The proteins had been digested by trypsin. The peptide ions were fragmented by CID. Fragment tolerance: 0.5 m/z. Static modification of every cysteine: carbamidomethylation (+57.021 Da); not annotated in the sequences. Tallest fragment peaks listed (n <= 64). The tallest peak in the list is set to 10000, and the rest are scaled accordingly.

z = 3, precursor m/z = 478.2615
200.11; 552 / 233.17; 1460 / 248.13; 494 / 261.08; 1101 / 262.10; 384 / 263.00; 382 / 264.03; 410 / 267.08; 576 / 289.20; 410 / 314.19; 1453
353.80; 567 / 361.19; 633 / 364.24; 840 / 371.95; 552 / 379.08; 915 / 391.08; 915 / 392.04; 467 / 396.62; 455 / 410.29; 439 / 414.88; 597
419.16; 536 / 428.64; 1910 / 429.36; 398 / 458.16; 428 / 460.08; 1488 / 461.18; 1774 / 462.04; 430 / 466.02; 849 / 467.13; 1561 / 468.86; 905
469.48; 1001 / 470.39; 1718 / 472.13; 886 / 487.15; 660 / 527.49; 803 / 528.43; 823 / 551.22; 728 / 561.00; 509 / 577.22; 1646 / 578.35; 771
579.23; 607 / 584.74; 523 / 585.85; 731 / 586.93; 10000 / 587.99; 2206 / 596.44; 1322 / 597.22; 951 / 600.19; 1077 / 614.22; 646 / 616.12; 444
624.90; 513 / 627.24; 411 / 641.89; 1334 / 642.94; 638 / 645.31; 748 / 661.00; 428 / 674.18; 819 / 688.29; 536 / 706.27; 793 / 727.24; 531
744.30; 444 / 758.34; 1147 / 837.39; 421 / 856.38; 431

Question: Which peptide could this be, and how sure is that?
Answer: ALKGDELEVVMTK - confident

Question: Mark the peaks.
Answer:
* 248.13 = y2+
* 379.08 = y3+
* 577.22 = y5+
* 706.27 = y6+
* 353.80 = y6++
* 410.29 = y7++
* 561.00 = y10++
* 624.90 = y11++
* 614.22 = b6+
* 364.24 = b7++
* 856.38 = b8+
* 428.64 = b8++
* 361.19 = y3-H2O+
* 461.18 = y4-NH3+
* 469.48 = b9-H2O++
* 462.04 = y4-NH3+ isotope
* 578.35 = y5+ isotope

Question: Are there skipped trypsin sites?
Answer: Count: 1. Location: after K3.

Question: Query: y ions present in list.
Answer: y2, y3, y5, y6, y7, y10 and y11.

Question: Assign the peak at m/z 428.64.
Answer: The ion b8++ gives the peak at m/z 428.64; it corresponds to the first 8 residues (ALKGDELE), charge 2+.

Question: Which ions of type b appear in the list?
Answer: b6, b7 and b8.